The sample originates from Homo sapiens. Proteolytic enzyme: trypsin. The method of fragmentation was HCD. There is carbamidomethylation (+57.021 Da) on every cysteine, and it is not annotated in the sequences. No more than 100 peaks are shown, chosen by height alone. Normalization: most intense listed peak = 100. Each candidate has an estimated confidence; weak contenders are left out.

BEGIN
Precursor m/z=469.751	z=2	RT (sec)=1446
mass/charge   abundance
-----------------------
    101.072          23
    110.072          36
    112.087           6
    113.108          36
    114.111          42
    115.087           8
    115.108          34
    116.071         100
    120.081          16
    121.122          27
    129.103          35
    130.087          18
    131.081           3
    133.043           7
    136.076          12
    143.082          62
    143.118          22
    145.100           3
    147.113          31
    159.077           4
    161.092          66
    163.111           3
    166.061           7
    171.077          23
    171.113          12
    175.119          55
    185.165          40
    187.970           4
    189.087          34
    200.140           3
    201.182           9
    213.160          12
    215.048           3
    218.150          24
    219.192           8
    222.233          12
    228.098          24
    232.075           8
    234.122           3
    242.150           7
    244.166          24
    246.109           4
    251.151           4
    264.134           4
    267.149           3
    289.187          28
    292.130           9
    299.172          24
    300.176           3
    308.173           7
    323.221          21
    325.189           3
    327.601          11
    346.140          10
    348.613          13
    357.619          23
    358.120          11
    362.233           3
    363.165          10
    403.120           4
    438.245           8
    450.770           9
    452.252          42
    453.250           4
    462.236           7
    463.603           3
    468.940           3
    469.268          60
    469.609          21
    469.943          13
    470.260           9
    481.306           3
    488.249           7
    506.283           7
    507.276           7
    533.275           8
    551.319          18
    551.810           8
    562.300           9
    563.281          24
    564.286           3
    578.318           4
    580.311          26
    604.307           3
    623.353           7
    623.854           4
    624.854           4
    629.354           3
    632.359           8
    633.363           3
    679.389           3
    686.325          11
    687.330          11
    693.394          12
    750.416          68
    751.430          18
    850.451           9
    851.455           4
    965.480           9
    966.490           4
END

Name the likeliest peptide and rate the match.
{"STGLQYAAK": "99%"}

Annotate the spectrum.
101.072 imm Q, 129.103 y1-H2O, 130.087 y1-NH3, 136.076 imm Y, 147.113 y1, 161.092 a2, 171.077 b2-H2O, 189.087 b2, 200.140 y2-H2O, 218.150 y2, 228.098 b3-H2O, 246.109 b3, 289.187 y3, 299.172 int(GLQ), 300.176 int(GLQ) 13C, 363.165 int(QYA), 452.252 y4, 462.236 int(GLQY), 563.281 y5-NH3, 564.286 y5-NH3 13C, 580.311 y5, 693.394 y6, 750.416 y7

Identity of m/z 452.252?
m/z 452.252 is identified as y4, representing the last 4 residues (YAAK), charge 1+.